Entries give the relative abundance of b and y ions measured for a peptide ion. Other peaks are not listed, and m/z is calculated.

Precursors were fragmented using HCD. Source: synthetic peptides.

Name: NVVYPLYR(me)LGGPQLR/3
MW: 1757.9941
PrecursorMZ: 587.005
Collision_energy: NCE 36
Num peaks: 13
175.119 10 y1
214.119 29 b2
288.203 1 y2
313.187 10 b3
537.314 4 y9^2
570.336 2 y5
593.856 7 y10^2
627.357 10 y6
642.383 55 y11^2
723.914 61 y12^2
740.441 9 y7
773.449 100 y13^2
822.983 2 y14^2

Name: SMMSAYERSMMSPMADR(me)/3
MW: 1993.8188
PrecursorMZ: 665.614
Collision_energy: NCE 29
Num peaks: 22
189.135 6 y1
219.080 21 b2
302.150 9 y5^2
304.162 2 y2
345.666 2 y6^2
350.120 2 b3
375.199 2 y3
437.152 1 b4
506.239 2 y4
598.273 5 y10^2
603.292 11 y5
662.794 6 y11^2
690.324 7 y6
744.326 21 y12^2
779.844 25 y13^2
821.364 7 y7
823.360 73 y14^2
888.880 100 y15^2
1043.428 2 b9
1174.469 4 b10
1305.509 1 b11
1392.542 1 b12

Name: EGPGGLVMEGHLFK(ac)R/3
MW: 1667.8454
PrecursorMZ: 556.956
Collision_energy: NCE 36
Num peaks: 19
175.119 26 y1
187.071 6 b2
345.224 15 y2
371.722 25 y5^2
400.232 35 y6^2
464.754 21 y7^2
492.293 74 y3
530.274 81 y8^2
579.808 66 y9^2
605.377 87 y4
636.350 14 y10^2
664.861 29 y11^2
693.372 51 y12^2
741.898 2 y13^2
742.436 36 y5
799.457 92 y6
928.500 89 y7
1059.540 100 y8
1158.609 26 y9